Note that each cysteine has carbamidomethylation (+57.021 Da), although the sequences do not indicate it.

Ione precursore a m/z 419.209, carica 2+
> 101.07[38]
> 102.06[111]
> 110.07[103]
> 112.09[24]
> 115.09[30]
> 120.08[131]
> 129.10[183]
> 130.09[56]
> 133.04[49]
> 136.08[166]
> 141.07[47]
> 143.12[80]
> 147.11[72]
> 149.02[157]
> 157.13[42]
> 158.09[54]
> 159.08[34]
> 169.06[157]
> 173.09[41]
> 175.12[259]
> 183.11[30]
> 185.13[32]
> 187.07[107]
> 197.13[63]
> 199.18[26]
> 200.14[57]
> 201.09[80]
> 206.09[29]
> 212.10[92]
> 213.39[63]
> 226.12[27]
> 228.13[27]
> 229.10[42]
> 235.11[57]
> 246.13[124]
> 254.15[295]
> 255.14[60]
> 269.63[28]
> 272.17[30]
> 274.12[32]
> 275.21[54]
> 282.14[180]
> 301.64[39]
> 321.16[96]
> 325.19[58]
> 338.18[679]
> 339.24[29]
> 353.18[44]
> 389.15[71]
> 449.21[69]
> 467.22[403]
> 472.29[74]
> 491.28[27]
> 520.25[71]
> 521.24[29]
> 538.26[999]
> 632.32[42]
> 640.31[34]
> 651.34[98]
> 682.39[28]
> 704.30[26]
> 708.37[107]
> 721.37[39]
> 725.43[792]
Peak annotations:
175.12 → y1 +R
338.18 → y2 +Y
467.22 → y3 +E
538.26 → y4 +A
269.63 → y4++
651.34 → y5 +I
708.37 → y6 +G
187.07 → b2 +EG
158.09 → y1-NH3
321.16 → y2-NH3
449.21 → y3-H2O
520.25 → y4-H2O
521.24 → y4-NH3
169.06 → b2-H2O
282.14 → b3-H2O
353.18 → b4-H2O
102.06 → a1
159.08 → a2
157.13 → int IA-CO
173.09 → int AE-CO
185.13 → int IA
201.09 → int AE
112.09 → R-NH3 immonium
136.08 → Y immonium
Candidates, best first:
1) EGIAEYR: 99%
PTMs: none; Share of listed intensity explained: 54%; Neutral mass: 836.403 Da; Order not shown by the fragments: none

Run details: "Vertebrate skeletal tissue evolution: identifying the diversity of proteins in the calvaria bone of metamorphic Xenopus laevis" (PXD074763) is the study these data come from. The sample comes from Xenopus laevis. Sample conditions: material: calvaria bone (frontoparietal); time: stage NF60 (metamorphic tadpole). Protein digestion was performed with trypsin. Acquisition details: instrument Q Exactive HF-X, fragmentation HCD.